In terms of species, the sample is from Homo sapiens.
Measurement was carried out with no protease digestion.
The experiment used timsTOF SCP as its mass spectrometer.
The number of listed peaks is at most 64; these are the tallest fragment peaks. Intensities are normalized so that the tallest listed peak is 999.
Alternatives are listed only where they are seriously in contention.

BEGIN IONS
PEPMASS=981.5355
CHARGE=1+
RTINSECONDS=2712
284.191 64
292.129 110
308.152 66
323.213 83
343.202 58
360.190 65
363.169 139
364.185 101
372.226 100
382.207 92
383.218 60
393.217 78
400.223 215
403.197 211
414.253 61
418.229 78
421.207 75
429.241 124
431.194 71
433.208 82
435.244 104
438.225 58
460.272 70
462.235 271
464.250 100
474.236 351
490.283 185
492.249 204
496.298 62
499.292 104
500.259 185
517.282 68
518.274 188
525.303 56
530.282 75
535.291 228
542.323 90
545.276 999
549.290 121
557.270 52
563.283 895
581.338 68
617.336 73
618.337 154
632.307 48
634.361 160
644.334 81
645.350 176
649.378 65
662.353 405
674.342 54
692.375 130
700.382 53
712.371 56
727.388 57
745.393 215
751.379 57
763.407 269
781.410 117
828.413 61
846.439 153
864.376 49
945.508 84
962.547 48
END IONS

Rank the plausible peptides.
SLYGAAVTTV (99%)

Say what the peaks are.
490.283 y5; 618.337 y7; 781.410 y8; 364.185 b3; 421.207 b4; 492.249 b5; 563.283 b6; 662.353 b7; 763.407 b8; 474.236 b5-H2O; 545.276 b6-H2O; 644.334 b7-H2O; 745.393 b8-H2O; 846.439 b9-H2O; 393.217 a4; 464.250 a5; 535.291 a6; 634.361 a7; 292.129 YGA internal; 343.202 AAVT internal; 363.169 YGAA internal

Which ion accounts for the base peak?
Peak m/z 545.276 -> b6-H2O: the first 6 residues (SLYGAA), charge 1+ after loss of water.